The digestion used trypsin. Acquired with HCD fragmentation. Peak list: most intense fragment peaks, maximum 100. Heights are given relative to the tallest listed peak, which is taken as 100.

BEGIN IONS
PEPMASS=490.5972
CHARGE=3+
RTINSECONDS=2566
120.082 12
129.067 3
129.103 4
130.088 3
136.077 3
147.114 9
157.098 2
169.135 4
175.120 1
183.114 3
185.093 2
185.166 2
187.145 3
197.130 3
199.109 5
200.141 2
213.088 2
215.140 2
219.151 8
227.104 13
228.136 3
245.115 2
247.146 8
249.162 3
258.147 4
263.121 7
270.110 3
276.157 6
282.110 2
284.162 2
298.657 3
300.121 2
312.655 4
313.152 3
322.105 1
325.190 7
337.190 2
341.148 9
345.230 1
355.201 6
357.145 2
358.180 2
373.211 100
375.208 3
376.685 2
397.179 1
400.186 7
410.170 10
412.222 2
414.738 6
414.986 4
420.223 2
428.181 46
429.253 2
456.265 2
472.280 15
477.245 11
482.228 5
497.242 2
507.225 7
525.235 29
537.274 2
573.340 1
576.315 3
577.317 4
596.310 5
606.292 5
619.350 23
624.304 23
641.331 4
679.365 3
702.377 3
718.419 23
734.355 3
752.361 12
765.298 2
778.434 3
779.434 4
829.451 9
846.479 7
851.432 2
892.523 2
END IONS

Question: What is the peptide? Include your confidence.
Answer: SPDGAPVQVFVPEK
Assignment confidence: 90%
Other candidates: PSDGAPVQVFVPEK (10%)

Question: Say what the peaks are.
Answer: imm. F 120.08 | internal GA 129.07 | y1-18 129.10 | y1-17 130.09 | y1 147.11 | a2 157.10 | internal PV-28 169.14 | b2 185.09 | internal PV 197.13 | internal PE-28 199.11 | internal VQ-28 200.14 | internal PD 213.09 | internal VF-28 219.15 | internal PE 227.10 | internal VQ 228.14 | internal VF 247.15 | y2-18 258.15 | internal PDG 270.11 | y2 276.16 | b3-18 282.11 | b3 300.12 | internal PVQ 325.19 | internal PDGA 341.15 | y3-18 355.20 | b4 357.15 | y3 373.21 | internal QVF 375.21 | a5 400.19 | b5-18 410.17 | y7-18^2+ 414.74 | b5 428.18 | y4 472.28 | a6 497.24 | b6-18 507.23 | b6 525.24 | internal PDGAPV 537.27 | y11-17^2+ 577.32 | a7 596.31 | b7-18 606.29 | y5 619.35 | b7 624.30 | y6 718.42 | b8-18 734.36 | b8 752.36 | y7-17 829.45 | y7 846.48 | b9 851.43

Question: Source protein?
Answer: Innate immunity activator protein (INAVA, Q3KP66), residues 643 to 656.

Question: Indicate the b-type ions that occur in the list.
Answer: b2, b3, b4, b5, b6, b7, b8 and b9.